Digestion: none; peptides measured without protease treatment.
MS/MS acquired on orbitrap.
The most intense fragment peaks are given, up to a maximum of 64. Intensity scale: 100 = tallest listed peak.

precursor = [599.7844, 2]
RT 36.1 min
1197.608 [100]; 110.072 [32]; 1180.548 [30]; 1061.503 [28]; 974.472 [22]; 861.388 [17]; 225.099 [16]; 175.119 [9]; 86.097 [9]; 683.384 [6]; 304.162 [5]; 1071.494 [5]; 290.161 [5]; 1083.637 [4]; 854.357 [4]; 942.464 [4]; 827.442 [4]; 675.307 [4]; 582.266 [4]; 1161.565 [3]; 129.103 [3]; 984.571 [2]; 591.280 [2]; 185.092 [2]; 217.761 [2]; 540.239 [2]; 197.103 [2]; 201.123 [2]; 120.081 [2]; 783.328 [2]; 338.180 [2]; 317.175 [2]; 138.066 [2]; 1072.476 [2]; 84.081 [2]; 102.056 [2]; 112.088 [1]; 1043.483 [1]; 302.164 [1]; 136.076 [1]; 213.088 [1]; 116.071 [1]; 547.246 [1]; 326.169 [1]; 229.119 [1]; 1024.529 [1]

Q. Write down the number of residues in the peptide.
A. 9 residues in total.

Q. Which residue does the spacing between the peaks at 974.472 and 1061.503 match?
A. Between the peaks lies a gap of 87.031, matching serine (S), for which the residue mass is 87.032.

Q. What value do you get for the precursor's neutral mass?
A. 1197.554 Da, obtained as 2 × (m/z − 1.00728).

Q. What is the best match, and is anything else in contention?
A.
* HSLWQNEER (0.99)

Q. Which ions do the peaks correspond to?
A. 175.119 = y1+, 304.162 = y2+, 547.246 = y4+, 675.307 = y5+, 861.388 = y6+, 974.472 = y7+, 1061.503 = y8+, 225.099 = b2+, 338.180 = b3+, 1043.483 = y8-H2O+, 197.103 = a2+, 201.123 = internal-SL, 86.097 = imm. L/I, 102.056 = imm. E, 110.072 = imm. H, 112.088 = imm. R-NH3

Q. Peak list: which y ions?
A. y1, y2, y4, y5, y6, y7 and y8.

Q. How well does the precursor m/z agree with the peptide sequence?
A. Since the calculated m/z is 599.7836, the error works out to +1.3 ppm.